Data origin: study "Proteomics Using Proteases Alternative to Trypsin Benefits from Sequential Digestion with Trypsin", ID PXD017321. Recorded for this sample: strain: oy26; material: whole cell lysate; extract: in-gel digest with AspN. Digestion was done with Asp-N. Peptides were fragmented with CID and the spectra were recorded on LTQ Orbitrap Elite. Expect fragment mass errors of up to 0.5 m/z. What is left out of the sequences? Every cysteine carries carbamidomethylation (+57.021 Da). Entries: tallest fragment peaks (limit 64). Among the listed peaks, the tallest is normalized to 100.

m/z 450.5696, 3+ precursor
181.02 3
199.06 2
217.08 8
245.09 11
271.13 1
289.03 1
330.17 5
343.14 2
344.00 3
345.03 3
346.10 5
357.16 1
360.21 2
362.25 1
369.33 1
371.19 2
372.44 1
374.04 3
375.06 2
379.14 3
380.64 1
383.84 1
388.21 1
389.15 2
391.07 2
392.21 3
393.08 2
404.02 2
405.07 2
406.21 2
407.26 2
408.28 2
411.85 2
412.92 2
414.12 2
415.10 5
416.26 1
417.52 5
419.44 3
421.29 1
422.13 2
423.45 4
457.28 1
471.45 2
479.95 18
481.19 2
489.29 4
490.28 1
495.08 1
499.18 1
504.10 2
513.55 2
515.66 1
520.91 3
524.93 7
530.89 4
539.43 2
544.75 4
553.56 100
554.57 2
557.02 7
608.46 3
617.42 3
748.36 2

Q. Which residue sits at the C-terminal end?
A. V = valine.

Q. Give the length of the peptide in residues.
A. The peptide is 11 residues long.

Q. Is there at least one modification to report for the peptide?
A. Nope.

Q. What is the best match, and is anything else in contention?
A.
1) DEFVKELEKNV | secure

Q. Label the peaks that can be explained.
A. 553.56 = y9++, 479.95 = y8++, 245.09 = b2, 217.08 = a2, 489.29 = y4, 392.21 = b3, 490.28 = y4 13C

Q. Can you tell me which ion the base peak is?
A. That's y9++ at m/z 553.56, in other words the last 9 residues (FVKELEKNV), charge 2+.

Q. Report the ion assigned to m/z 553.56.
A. The peak at m/z 553.56 is assigned to y9++, which represents the last 9 residues (FVKELEKNV), charge 2+.

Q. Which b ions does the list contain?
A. b2 and b3.